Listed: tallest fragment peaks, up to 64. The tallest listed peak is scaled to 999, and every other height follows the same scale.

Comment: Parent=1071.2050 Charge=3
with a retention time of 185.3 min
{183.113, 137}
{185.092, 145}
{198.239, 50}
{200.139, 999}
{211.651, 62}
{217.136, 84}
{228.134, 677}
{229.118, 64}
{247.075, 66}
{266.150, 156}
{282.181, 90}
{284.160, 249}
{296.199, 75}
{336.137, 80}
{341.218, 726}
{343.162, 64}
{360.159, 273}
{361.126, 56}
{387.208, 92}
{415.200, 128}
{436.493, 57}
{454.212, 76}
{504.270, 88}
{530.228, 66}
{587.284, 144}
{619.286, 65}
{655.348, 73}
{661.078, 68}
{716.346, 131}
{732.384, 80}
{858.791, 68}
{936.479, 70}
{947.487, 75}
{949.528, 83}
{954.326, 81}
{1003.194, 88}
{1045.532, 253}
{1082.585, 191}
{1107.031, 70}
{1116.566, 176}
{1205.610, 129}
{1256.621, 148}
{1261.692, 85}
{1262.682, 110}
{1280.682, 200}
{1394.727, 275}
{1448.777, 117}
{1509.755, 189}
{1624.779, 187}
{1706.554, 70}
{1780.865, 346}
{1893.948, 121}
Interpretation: NLIMDIPSVMGFLGVDDNPTPLRPDEVEK
Assignment confidence: 99%
Elemental formula: C141H227N35O46S2
Theoretical neutral mass: 3210.5941 Da
Error: -0.3 ppm
Matched intensity: 71%
Source protein: Transcription termination/antitermination protein NusG (nusG, Q8KG20)
Protein positions: 90-118
Species: Chlorobaculum tepidum
Fragment ions: 504.27 is y4 | 716.35 is y6 | 1082.59 is y9 | 1280.68 is y11 | 1394.73 is y12 | 1509.76 is y13 | 1624.78 is y14 | 1780.87 is y16 | 1893.95 is y17 | 947.49 is y17²⁺ | 1256.62 is y23²⁺ | 228.13 is b2 | 341.22 is b3 | 587.28 is b5 | 1262.68 is y11-H2O | 200.14 is a2 | 185.09 is internal PS | 229.12 is internal DI | 247.08 is internal MD | 266.15 is internal PSV-H2O | 284.16 is internal PSV | 336.14 is internal MGF | 360.16 is internal IMD | 415.20 is internal PSVM | 619.29 is internal PSVMGF

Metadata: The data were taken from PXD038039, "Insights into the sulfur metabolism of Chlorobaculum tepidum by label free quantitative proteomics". The origin of the sample is Chlorobaculum tepidum TLS. Sample details: material: whole cell lysate; time: 40 hours post incubation. Cleaved with trypsin. Peptide fragmentation: HCD.